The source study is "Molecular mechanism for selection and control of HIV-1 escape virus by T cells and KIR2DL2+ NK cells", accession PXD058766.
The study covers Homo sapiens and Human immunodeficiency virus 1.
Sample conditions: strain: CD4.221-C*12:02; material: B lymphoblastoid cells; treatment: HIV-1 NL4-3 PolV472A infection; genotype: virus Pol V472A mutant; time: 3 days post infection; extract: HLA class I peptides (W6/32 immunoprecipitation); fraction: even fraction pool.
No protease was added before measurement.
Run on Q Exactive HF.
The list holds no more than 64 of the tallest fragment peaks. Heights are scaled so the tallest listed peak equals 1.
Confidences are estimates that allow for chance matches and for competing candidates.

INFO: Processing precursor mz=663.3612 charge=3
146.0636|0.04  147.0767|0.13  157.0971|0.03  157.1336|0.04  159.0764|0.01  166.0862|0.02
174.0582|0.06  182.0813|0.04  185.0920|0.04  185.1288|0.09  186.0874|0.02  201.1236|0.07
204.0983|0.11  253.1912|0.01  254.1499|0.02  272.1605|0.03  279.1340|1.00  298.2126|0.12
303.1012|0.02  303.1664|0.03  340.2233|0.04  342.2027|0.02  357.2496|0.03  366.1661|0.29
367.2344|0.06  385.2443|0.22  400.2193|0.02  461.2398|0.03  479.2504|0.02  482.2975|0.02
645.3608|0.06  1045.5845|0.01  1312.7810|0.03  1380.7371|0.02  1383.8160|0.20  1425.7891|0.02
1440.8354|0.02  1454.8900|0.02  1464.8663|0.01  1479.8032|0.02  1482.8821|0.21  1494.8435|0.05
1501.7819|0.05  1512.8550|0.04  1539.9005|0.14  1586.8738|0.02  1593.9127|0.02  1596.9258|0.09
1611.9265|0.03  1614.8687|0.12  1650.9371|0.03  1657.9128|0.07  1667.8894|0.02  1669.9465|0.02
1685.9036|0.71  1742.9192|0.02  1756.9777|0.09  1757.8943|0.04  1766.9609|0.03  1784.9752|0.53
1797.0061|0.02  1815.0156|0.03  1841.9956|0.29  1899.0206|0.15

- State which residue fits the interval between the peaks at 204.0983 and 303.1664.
  Between the peaks lies a gap of 99.0681, matching valine (V), for which the residue mass is 99.0684.

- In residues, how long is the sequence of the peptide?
  Number of residues: 19.

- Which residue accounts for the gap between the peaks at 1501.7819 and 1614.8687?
  Taking the difference yields 113.0868, in agreement with leucine or isoleucine (L/I), residue mass 113.0841.

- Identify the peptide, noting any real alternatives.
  {"[Acetyl]-MEPSSKKLTGRLMLAVGGA": "99%"}

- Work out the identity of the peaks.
  146.0636  a1
147.0767  y2
174.0582  b1
186.0874  y3-H2O
204.0983  y3
254.1499  int LTG-H2O
272.1605  int LTG
303.1012  b2
303.1664  y4
400.2193  int PSSK
1045.5845  y11
1501.7819  b13
1586.8738  a14
1614.8687  b14
1657.9128  a15
1667.8894  b15-H2O
1685.9036  b15
1756.9777  a16
1766.9609  b16-H2O
1784.9752  b16
1797.0061  y18-H2O
1815.0156  y18
1841.9956  b17
1899.0206  b18

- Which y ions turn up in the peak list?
  y2, y3, y4, y11 and y18.